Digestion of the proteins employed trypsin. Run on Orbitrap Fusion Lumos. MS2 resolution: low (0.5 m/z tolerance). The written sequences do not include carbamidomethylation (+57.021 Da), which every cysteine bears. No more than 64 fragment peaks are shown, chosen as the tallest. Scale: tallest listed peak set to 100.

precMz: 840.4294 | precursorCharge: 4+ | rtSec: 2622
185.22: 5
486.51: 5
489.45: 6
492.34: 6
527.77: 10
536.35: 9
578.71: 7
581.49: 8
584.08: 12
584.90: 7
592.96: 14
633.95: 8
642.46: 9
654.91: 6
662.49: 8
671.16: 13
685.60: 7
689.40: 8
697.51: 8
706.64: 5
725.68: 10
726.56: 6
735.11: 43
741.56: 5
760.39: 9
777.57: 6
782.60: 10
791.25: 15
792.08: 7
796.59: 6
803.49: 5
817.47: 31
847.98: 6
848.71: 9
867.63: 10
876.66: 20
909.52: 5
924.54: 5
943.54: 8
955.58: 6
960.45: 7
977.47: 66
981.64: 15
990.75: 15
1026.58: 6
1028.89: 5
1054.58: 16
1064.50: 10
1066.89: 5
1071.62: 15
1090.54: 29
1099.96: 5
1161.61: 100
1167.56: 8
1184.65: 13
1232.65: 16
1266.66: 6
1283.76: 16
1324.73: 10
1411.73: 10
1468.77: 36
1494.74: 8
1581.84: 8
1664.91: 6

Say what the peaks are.
mz,ion
689.40,y6
760.39,y7
817.47,y8
977.47,y9
489.45,y9²⁺
1090.54,y10
1161.61,y11
581.49,y11²⁺
1232.65,y12
1494.74,y14
1664.91,y16
1071.62,b10
536.35,b10²⁺
1184.65,b11
592.96,b11²⁺
1283.76,b12
642.46,b12²⁺
671.16,b13²⁺
1411.73,b14
706.64,b14²⁺
1468.77,b15
735.11,b15²⁺
1581.84,b16
791.25,b16²⁺
847.98,b17²⁺
876.66,b18²⁺
990.75,b20²⁺
1064.50,b21²⁺
960.45,y9-NH3
955.58,b9-NH3
1054.58,b10-NH3
1167.56,b11-NH3
1266.66,b12-NH3
697.51,b14-H2O²⁺
782.60,b16-H2O²⁺
867.63,b18-H2O²⁺
981.64,b20-H2O²⁺

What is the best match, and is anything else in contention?
QSVEDADRAVIVGAGLLGIDFAAICGAQDVEAK
Conf.: near certain